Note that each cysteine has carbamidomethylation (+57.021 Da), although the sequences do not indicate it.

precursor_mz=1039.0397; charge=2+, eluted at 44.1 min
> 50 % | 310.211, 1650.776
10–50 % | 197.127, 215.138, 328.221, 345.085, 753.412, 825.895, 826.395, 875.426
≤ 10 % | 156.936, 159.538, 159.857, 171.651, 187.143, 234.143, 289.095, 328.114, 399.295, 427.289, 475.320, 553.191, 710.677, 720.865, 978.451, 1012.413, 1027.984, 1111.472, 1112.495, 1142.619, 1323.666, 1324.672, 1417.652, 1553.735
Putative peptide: ITIVPDDGGEEVVYDKLSK [good]
Molecular formula: C92H149N21O33
Monoisotopic mass: 2076.0627 Da
Error: +1.0 ppm
Intensity explained: 77%
Precursor neutral mass: 2076.065 Da
Fragment ions: 187.143 = a2; 197.127 = b2-H2O; 215.138 = b2; 234.143 = y2; 310.211 = b3-H2O; 328.114 = PDD internal; 328.221 = b3; 399.295 = a4; 427.289 = b4; 475.320 = y4; 753.412 = y6; 825.895 = y15^2; 826.395 = y15^2 isotope; 875.426 = y16^2; 1323.666 = y12; 1324.672 = b13; 1553.735 = y14; 1650.776 = y15

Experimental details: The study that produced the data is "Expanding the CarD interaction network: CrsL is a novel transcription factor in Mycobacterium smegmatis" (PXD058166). This one is from Mycolicibacterium smegmatis. Enzymatic digestion was performed using trypsin. Fragmentation by HCD; spectra measured on Orbitrap Fusion Lumos.